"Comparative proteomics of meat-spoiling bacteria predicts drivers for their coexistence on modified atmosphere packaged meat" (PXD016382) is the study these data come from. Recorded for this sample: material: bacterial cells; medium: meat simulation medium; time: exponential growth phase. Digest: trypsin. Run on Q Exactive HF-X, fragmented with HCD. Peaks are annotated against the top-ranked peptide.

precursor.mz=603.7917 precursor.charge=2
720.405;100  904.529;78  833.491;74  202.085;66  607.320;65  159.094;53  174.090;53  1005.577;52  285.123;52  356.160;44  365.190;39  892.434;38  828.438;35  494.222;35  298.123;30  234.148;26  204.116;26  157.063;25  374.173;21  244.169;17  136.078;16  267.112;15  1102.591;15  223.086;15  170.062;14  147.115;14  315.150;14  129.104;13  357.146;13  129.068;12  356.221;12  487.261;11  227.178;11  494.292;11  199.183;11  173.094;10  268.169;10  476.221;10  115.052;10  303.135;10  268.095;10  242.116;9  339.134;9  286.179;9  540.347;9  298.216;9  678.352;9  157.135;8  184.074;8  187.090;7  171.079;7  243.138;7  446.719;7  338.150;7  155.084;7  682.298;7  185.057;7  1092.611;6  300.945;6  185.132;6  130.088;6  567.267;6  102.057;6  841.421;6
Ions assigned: y1 +K at 147.115, y4 +WSM[Oxidation] at 567.267, y5 +D at 682.298, y7 +PI at 892.434, y7²⁺ at 446.719, b2 +WQ at 315.150, y1-H2O at 129.104, y1-NH3 at 130.088, y7-CH4SO at 828.438, b2-NH3 at 298.123, imm W at 159.094
Best match: WQPIDWSM[Oxidation]K
Confidence: fairly high
PTMs: oxidation on M8
Chemical formula: C56H79N13O15S
Theoretical neutral mass: 1205.5539 Da
Mass error: +12.4 ppm
Intensity explained: 16%
Probably mixed in: NSTAIILEMSK (2+, m/z 603.83): b2 at 202.085, y2 at 234.148, b3 at 303.135, y3 at 365.190, b4 at 374.173, b5 at 487.261, y5 at 607.320, y6 at 720.405, y7 at 833.491, y8 at 904.529, y9 at 1005.577, y10 at 1092.611